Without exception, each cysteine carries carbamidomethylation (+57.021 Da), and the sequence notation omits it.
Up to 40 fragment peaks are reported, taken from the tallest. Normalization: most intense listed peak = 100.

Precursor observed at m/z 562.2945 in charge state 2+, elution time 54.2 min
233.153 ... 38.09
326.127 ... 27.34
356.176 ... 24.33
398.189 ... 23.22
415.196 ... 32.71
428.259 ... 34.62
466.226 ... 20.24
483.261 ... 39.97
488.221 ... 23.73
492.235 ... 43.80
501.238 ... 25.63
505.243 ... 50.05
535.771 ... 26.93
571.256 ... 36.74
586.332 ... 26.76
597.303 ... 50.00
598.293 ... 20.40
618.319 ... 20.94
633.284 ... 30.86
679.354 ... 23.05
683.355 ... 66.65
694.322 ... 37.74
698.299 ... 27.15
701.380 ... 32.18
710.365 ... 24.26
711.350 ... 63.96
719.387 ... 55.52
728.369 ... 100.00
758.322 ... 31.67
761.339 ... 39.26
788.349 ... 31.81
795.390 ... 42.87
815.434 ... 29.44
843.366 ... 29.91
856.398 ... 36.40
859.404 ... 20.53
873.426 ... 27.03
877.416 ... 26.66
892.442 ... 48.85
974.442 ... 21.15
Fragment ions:
m/z 233.153: y2
m/z 501.238: b4
m/z 505.243: int. NLNY
m/z 597.303: b5-NH3
m/z 710.365: b6-H2O
m/z 711.350: b6-NH3
m/z 728.369: b6
m/z 873.426: b7-H2O
Hits:
1. WSINLNYTL	0.90
Mods: none
Calculated mass: 1122.5710 Da
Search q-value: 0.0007
Measured neutral mass: 1122.574 Da
Order taken from the database: W1-N4, L5-N6, T8-L9

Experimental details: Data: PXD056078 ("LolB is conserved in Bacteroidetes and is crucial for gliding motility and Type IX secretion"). The biological material was derived from Flavobacterium johnsoniae. Protease used: trypsin. Mass spectrometer: timsTOF Pro.